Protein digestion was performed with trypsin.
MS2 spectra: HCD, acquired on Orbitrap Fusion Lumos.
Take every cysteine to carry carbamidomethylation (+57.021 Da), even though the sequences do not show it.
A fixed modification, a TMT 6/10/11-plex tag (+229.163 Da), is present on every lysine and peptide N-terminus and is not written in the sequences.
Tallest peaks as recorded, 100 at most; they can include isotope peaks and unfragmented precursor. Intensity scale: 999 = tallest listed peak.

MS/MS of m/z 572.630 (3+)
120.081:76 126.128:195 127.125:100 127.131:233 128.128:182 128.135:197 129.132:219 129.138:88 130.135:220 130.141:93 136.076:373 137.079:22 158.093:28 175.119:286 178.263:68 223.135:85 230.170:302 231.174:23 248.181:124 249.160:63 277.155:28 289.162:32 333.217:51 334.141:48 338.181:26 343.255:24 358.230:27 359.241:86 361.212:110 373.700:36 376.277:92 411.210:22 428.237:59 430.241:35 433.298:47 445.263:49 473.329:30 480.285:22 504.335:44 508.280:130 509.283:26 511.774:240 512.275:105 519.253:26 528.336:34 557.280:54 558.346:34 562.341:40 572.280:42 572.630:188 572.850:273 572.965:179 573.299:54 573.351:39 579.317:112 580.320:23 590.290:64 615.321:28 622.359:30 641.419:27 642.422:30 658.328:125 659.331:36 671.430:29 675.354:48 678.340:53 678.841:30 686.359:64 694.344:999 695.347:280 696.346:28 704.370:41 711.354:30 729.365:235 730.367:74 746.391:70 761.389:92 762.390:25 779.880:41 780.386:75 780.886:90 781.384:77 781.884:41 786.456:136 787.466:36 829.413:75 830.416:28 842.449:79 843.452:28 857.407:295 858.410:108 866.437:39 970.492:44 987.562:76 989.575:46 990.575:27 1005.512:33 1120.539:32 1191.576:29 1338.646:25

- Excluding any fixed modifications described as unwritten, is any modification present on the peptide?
  Modifications to report: none.

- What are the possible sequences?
  MFADYLATENRR, 0.99

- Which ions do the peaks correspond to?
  [(120.081, "Imm-F"), (126.128, "tag reporter"), (127.125, "tag reporter"), (127.131, "tag reporter"), (128.128, "tag reporter"), (128.135, "tag reporter"), (129.132, "tag reporter"), (129.138, "tag reporter"), (130.135, "tag reporter"), (130.141, "tag reporter"), (136.076, "Imm-Y"), (137.079, "Imm-Y M+1"), (158.093, "y1-NH3"), (175.119, "y1"), (223.135, "y3 2+"), (230.170, "intact tag"), (231.174, "intact tag M+1"), (249.160, "YL-CO internal"), (277.155, "YL internal"), (333.217, "a1"), (334.141, "FAD internal"), (338.181, "y5 2+"), (361.212, "b1"), (373.700, "y6 2+"), (428.237, "y3-NH3"), (430.241, "y7 2+"), (445.263, "y3"), (480.285, "a2"), (508.280, "b2"), (509.283, "b2 M+1"), (511.774, "y8 2+"), (512.275, "y8 2+ M+1"), (557.280, "y4-NH3"), (572.630, "precursor 3+"), (572.965, "precursor 3+ M+1"), (573.299, "precursor 3+ M+2"), (579.317, "b3"), (580.320, "b3 M+1"), (658.328, "y5-NH3"), (659.331, "y5-NH3 M+1"), (675.354, "y5"), (678.340, "y11 2+"), (678.841, "y11 2+ M+1"), (694.344, "b4"), (695.347, "b4 M+1"), (696.346, "b4 M+2"), (729.365, "y6-NH3"), (730.367, "y6-NH3 M+1"), (746.391, "y6"), (829.413, "a5"), (830.416, "a5 M+1"), (842.449, "y7-NH3"), (843.452, "y7-NH3 M+1"), (857.407, "b5"), (858.410, "b5 M+1"), (970.492, "b6"), (1005.512, "y8-NH3"), (1120.539, "y9-NH3"), (1191.576, "y10-NH3"), (1338.646, "y11-NH3")]